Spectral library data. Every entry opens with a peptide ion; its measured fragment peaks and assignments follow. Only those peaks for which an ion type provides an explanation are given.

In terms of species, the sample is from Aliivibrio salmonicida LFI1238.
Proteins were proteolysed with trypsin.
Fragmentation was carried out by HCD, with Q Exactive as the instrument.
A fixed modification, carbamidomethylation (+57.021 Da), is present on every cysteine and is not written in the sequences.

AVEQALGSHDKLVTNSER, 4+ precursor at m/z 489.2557
[
143.118[100] (a2)
171.113[27] (b2)
175.119[25] (y1)
201.123[8] (internal-VT)
202.082[5] (internal-NS)
225.098[5] (internal-SH)
240.098[44] (internal-EQ-H2O)
253.093[7] (internal-HD)
258.108[9] (internal-EQ)
391.193[9] (y3)
397.147[8] (internal-GSHD)
485.923[7] (y13^3+)
505.236[20] (y4)
599.812[11] (y10^2+)
606.284[51] (y5)
643.328[8] (y11^2+)
663.332[6] (y12-NH3^2+)
671.838[34] (y12^2+)
705.352[36] (y6)
728.381[20] (y13^2+)
763.899[31] (y14^2+)
818.436[20] (y7)
946.531[12] (y8)
1061.559[11] (y9)
]
Estimated confidence: 99%

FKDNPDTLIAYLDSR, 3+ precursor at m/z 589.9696
[
136.076[85] (immonium Y)
157.134[8] (internal-IA-CO)
158.092[7] (y1-NH3)
175.119[29] (y1)
185.129[11] (internal-IA)
187.144[8] (internal-TL-CO)
197.128[7] (internal-TL-H2O)
199.181[10] (internal-LI-CO)
201.123[8] (internal-LD-CO)
207.113[16] (internal-AY-CO)
213.087[8] (internal-PD)
215.139[7] (internal-TL)
227.176[5] (internal-LI)
229.119[4] (internal-LD)
235.108[11] (internal-AY)
245.124[6] (y2-NH3)
262.151[100] (y2)
276.171[5] (b2)
296.123[7] (internal-PDT-H2O)
314.134[8] (internal-PDT)
377.178[22] (y3)
400.682[5] (b7-H2O^2+)
409.688[9] (b7^2+)
466.232[4] (b8^2+)
490.262[24] (y4)
505.240[7] (b4)
653.326[45] (y5)
717.325[7] (b6)
724.363[76] (y6)
800.355[11] (b7-H2O)
818.367[11] (b7)
837.447[29] (y7)
913.439[6] (b8-H2O)
931.451[28] (b8)
1044.540[4] (b9)
]
Estimated confidence: 99%

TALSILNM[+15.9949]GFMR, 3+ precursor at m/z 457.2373
[
104.053[22] (immonium M)
112.087[11] (immonium R-NH3)
120.081[100] (immonium F)
145.097[97] (a2)
158.092[9] (y1-NH3)
173.092[65] (b2)
175.119[55] (y1)
306.160[13] (y2)
355.198[28] (b4-H2O)
453.228[9] (y3)
468.281[12] (b5-H2O)
510.250[33] (y4)
593.287[13] (y5-CH4SO)
707.329[11] (y6-CH4SO)
771.324[9] (y6)
]
Estimated confidence: 99%

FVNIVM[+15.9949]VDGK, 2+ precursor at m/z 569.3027
[
84.081[6] (immonium K-NH3)
86.097[18] (immonium L/I)
87.056[4] (immonium N)
88.040[3] (immonium D)
120.081[100] (immonium F)
129.102[8] (y1-H2O)
130.086[2] (y1-NH3)
147.113[3] (y1)
186.124[3] (y2-H2O)
187.107[2] (y2-NH3)
200.139[14] (internal-NI-CO)
204.134[10] (y2)
214.118[5] (internal-VN)
219.115[1] (internal-VM[+15.9949]-CO)
219.149[74] (a2)
228.134[8] (internal-NI)
247.111[5] (internal-VM[+15.9949])
247.144[20] (b2)
319.161[7] (y3)
327.202[4] (internal-VNI)
346.178[1] (internal-VM[+15.9949]V)
360.195[2] (internal-IVM[+15.9949])
361.186[12] (b3)
362.137[1] (internal-M[+15.9949]VD)
400.219[1] (y4-H2O)
418.229[5] (y4)
461.206[2] (internal-VM[+15.9949]VD)
474.238[2] (internal-NIVM[+15.9949])
501.266[6] (y5-CH4SO)
565.264[7] (y5)
600.335[8] (y6-CH4SO)
664.333[10] (y6)
713.420[2] (y7-CH4SO)
777.416[2] (y7)
827.461[6] (y8-CH4SO)
891.460[7] (y8)
]
Estimated confidence: 99%

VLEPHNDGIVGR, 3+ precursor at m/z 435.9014
[
102.055[10] (immonium E)
110.072[100] (immonium H)
112.087[5] (immonium R-NH3)
158.092[8] (y1-NH3)
175.119[33] (y1)
185.165[62] (a2)
213.160[19] (b2)
232.140[13] (y2)
331.208[12] (y3)
434.225[54] (y8^2+)
482.751[39] (y9^2+)
501.314[21] (y5)
538.268[14] (y10-H2O^2+)
616.340[13] (y6)
730.383[39] (y7)
867.441[8] (y8)
]
Estimated confidence: 99%